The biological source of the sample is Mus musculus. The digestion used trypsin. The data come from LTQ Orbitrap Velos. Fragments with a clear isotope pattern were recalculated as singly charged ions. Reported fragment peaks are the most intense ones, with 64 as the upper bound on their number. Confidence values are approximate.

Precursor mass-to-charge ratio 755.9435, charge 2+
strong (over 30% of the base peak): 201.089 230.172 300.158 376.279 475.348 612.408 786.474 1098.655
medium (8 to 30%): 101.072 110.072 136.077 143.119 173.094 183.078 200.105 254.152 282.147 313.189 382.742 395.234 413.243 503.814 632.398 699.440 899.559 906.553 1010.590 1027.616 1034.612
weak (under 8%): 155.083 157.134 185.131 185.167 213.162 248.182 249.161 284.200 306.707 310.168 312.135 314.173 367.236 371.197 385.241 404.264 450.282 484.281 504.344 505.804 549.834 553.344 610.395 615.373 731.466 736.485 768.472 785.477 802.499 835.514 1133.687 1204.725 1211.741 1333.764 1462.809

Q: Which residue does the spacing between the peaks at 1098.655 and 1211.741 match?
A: A residue mass of 113.084, that of leucine or isoleucine (L/I), matches the observed gap of 113.086.

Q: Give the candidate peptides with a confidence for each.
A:
#1 EAVIAQISSHVK[+229.1629] | very strong, 99%

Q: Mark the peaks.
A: 201.089 = b2 | 300.158 = b3 | 376.279 = y1 | 786.474 = y5 | 475.348 = y2 | 1098.655 = y8 | 612.408 = y3 | 230.172 = intact tag | 899.559 = y6 | 183.078 = b2-H2O | 699.440 = y4 | 110.072 = imm H | 173.094 = a2 | 200.105 = internal AQ | 1027.616 = y7 | 282.147 = b3-H2O | 313.189 = internal IAQ | 101.072 = imm Q | 413.243 = b4 | 1010.590 = y7-NH3 | 395.234 = b4-H2O | 312.135 = internal SSH | 185.131 = internal IA | 213.162 = internal VI | 185.167 = internal VI-CO | 505.804 = y7-NH3^2 | 1211.741 = y9 | 549.834 = y8^2 | 284.200 = internal AVI | 450.282 = y6^2 | 484.281 = b5 | 157.134 = internal IA-CO